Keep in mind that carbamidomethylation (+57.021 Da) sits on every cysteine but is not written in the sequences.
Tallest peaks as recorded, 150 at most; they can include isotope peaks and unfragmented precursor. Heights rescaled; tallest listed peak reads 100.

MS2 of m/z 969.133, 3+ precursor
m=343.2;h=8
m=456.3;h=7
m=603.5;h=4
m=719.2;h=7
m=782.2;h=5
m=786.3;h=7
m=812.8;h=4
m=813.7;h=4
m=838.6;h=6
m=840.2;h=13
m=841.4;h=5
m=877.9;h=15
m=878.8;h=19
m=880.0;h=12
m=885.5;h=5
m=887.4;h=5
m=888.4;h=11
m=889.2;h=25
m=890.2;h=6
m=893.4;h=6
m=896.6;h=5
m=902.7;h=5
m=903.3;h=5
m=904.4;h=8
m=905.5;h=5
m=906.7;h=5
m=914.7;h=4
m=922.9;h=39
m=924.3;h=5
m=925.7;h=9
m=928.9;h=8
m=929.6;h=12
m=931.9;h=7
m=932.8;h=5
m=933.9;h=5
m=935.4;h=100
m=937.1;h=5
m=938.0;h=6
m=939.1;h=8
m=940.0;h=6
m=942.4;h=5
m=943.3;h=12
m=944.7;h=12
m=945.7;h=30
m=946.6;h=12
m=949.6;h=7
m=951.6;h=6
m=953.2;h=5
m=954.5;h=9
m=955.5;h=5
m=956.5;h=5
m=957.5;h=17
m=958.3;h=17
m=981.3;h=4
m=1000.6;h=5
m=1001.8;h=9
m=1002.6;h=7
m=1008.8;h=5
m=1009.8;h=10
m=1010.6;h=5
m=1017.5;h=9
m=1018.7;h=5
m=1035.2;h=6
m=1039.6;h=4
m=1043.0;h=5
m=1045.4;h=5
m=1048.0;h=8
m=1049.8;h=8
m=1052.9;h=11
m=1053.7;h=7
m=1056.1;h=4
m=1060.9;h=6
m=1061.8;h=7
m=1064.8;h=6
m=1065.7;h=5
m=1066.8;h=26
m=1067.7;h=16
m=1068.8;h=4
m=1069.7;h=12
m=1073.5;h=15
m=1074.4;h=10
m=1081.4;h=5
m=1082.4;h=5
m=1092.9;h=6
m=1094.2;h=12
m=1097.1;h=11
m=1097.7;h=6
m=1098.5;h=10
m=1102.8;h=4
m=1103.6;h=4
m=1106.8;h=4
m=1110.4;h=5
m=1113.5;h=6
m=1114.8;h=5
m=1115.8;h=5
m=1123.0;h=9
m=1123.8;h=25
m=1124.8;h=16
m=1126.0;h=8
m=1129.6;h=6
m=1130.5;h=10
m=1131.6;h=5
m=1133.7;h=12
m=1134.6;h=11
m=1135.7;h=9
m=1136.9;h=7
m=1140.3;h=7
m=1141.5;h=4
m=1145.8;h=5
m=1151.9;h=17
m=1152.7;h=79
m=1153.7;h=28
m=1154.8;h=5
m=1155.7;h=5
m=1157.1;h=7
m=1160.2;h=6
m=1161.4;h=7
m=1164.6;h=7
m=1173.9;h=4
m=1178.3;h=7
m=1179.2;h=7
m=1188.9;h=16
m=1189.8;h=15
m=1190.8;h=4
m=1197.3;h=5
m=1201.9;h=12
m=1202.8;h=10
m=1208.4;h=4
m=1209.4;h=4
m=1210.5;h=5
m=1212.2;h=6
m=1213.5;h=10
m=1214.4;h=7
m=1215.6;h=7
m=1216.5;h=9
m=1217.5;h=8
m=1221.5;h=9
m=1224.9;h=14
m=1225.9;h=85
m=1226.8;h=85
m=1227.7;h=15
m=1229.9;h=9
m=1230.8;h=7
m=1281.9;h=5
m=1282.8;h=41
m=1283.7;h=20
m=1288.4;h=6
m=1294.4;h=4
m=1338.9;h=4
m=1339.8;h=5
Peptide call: SIEQAMLDAGLSAEEASAGAHAAMINFAK picked at isotope +1 - 35% or SIEQAMLDAGLSAEEASAGAHAAMIN(deam)FAK - 25%
Labelled peaks under the best match: 1066.8 y22(2+), 1188.9 y24(2+), 1073.5 y10, 888.4 b8 or y18(2+), 1130.5 y11, 1074.4 y10 isotope, 1213.5 b25(2+), 1216.5 b12, 1123.0 y23(2+), 1217.5 b12 isotope, 1129.6 b11, 1131.6 y11 isotope

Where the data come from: Proteins were cut into peptides with trypsin. Fragmentation used: CID. Low-resolution MS/MS; allow 0.5 m/z on fragment masses.